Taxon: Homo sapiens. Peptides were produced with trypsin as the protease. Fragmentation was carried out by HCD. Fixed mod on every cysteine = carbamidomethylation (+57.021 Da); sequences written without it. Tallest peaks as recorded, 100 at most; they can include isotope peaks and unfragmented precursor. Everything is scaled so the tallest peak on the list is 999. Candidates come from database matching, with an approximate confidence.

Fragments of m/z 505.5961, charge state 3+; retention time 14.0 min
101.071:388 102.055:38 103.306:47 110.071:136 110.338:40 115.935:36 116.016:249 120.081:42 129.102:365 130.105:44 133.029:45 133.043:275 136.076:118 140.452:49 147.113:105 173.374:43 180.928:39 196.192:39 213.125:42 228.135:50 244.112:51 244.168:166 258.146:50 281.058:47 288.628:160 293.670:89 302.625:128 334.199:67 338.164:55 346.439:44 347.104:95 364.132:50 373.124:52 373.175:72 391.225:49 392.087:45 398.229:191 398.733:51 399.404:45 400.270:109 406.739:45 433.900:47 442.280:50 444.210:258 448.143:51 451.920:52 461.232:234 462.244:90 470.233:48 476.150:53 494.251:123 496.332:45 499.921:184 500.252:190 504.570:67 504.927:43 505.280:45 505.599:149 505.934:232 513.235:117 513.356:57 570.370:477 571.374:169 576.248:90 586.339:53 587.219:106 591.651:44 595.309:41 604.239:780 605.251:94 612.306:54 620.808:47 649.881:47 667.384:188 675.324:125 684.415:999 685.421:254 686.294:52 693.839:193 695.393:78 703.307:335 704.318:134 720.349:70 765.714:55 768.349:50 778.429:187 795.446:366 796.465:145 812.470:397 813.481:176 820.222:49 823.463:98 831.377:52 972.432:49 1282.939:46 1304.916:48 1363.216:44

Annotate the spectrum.
147.11 (y1 +K), 244.17 (y2 +P), 400.27 (y3 +R), 513.36 (y4 +L), 570.37 (y5 +G), 684.42 (y6 +N), 812.47 (y7 +Q), 406.74 (y7^2+), 693.84 (y12^2+), 258.15 (b2 +KE), 373.18 (b3 +D), 444.21 (b4 +A), 604.24 (b5 +C), 302.63 (b5^2+), 703.31 (b6 +V), 831.38 (b7 +Q), 129.10 (y1-H2O), 496.33 (y4-NH3), 667.38 (y6-NH3), 334.20 (y6-NH3^2+), 795.45 (y7-NH3), 398.23 (y7-NH3^2+), 620.81 (y11-NH3^2+), 587.22 (b5-NH3), 686.29 (b6-NH3), 576.25 (a5), 499.92 (precursor-NH3^3+), 505.60 (precursor^3+), 228.14 (VQ internal), 347.10 (DAC internal), 476.15 (EDAC internal), 101.07 (Imm-Q), 102.06 (Imm-E), 133.04 (Imm-C(cam)), 130.11 (y1-H2O M+1), 398.73 (y7-NH3^2+ M+1), 500.25 (precursor-NH3^3+ M+1), 505.93 (precursor^3+ M+1), 571.37 (y5 M+1), 685.42 (y6 M+1), 813.48 (y7 M+1)

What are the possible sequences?
KEDACVQNGLRPK
Certainty: very strong, 99%